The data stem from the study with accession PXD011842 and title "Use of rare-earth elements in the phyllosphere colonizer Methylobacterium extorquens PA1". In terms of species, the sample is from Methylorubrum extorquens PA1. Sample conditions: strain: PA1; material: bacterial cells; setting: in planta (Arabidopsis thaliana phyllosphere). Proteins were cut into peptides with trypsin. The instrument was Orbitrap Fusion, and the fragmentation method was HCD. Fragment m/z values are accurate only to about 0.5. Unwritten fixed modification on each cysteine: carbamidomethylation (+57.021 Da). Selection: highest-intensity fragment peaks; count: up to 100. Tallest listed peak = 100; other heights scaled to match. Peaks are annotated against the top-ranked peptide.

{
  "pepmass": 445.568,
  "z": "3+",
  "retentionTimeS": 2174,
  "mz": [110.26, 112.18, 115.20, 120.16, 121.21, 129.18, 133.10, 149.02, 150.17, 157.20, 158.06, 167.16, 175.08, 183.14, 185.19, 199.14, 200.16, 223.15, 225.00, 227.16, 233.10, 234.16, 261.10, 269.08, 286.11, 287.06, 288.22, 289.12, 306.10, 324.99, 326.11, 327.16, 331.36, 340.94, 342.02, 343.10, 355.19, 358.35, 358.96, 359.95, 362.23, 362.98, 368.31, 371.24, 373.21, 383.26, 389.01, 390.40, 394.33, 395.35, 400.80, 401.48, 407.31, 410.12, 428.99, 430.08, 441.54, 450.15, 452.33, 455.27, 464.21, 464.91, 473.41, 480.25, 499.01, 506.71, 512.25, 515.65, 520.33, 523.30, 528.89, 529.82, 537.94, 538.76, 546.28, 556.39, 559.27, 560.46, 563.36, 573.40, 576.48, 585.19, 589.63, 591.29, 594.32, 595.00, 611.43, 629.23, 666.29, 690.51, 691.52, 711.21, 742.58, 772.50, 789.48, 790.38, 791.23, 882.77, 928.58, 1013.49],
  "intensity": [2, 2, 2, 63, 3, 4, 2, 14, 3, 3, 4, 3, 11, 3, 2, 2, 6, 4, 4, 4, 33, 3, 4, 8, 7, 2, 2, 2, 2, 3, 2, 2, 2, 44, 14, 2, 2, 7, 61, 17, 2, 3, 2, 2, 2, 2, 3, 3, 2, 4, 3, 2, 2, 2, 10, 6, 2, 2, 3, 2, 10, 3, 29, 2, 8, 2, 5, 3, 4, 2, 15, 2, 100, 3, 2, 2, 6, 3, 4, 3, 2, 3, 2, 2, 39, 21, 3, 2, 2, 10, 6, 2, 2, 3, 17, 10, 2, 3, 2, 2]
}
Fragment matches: 175.08 is y1 +R | 407.31 is y3 +TM | 464.21 is y4 +G | 563.36 is y5 +V | 789.48 is y7 +PE | 395.35 is y7++ | 473.41 is y8++ +R | 537.94 is y9++ +E | 358.96 is y9+++ | 594.32 is y10++ +I | 261.10 is b2 +FI | 546.28 is b4 +ER | 772.50 is b6 +PE | 528.89 is y9-H2O++ | 233.10 is a2 | 362.23 is a3 | 120.16 is imm F | 790.38 is y7 M+1
Putative peptide: FIERPEVGTMR
Assignment confidence: secure, 99%
PTMs: none; Theoretical neutral mass: 1333.6813 Da; Cleavages seen: 8 of 10; Precursor neutral mass: 1333.682 Da; Order not fixed by the main ion series: P5-E6, T9-M10